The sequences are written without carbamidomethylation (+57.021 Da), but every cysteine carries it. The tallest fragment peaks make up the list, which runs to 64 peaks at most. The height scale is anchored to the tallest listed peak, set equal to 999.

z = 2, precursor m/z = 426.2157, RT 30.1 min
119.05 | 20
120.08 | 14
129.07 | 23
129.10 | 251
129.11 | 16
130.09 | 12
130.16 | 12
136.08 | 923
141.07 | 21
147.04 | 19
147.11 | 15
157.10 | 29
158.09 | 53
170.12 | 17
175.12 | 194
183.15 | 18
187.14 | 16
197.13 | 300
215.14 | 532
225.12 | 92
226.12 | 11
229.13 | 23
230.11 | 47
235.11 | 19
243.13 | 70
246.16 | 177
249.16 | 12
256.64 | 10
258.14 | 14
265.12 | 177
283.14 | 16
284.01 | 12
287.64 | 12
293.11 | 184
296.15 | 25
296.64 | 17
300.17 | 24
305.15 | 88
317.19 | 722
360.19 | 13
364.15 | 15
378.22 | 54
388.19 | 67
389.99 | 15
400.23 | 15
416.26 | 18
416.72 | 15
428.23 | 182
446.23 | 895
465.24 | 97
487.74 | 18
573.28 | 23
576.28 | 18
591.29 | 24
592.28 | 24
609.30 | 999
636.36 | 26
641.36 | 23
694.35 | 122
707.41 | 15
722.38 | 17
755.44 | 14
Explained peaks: y1 175.12, y2 246.16, y3 317.19, y4 446.23, y5 609.30, y5++ 305.15, y6 722.38, b2 243.13, y1-NH3 158.09, y2-NH3 229.13, y3-NH3 300.17, y4-H2O 428.23, y5-H2O++ 296.15, y5-NH3++ 296.64, b2-H2O 225.12, b3-H2O 388.19, a2 215.14, internal YE-CO 265.12, internal YE 293.11, internal YEA 364.15, imm(Y) 136.08
Ranking: {"ELYEAAR": 0.99}
PTMs: none | Chemical formula: C37H58N10O13 | Precursor mass error: -1.9 ppm | Intensity explained: 79% | Cleavages seen: 6 of 6 | Observed mass: 850.417 Da | Residues whose order the peaks leave open: none

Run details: The sample originates from Homo sapiens. Protease for the digest: trypsin. Ions fragmented via HCD.